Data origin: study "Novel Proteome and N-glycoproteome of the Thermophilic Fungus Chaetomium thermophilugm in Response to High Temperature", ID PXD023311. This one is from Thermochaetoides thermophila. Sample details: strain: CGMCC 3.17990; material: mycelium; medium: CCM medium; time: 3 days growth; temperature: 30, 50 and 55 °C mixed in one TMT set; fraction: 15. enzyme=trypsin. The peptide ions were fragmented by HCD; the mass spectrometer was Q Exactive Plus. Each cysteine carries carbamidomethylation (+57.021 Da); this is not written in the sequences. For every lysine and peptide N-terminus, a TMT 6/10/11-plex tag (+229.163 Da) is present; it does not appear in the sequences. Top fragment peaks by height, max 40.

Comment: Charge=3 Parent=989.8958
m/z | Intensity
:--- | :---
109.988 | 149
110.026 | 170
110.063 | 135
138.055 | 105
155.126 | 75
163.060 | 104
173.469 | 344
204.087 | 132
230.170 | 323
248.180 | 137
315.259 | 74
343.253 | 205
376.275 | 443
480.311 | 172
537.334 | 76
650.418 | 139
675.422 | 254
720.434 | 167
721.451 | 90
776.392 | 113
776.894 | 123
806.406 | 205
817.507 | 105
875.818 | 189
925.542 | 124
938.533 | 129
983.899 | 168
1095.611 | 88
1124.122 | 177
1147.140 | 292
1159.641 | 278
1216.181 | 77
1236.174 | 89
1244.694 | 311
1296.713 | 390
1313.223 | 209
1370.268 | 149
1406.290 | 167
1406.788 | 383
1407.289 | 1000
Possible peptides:
1) LHGLAGGGPESEKKEDALDK, 90%
Modified residues: only the fixed ones | Calculated monoisotopic mass: 2966.6848 Da | Matched intensity: 53% | Backbone bonds with an ion: 10 of 19 | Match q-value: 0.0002 | Species: Chaetomium thermophilum | Precursor neutral mass: 2966.666 Da
Fragment annotation:
- y1+, 376.275
- b19++, 1296.713
- cleaved tag, 230.170
- y18++, 1244.694
- b16++, 1147.140
- y16++, 1159.641
- y4+, 675.422
- y19++, 1313.223
- b1+, 343.253
- y19+++, 875.818
- y15++, 1124.122
- b2+, 480.311
- precursor-H2O+++, 983.899
- b4+, 650.418
- y10++, 925.542
- y8++, 817.507
- b5+, 721.451
- y18-NH3++, 1236.174
- y14++, 1095.611
- y17++, 1216.181
- b3+, 537.334
- a1+, 315.259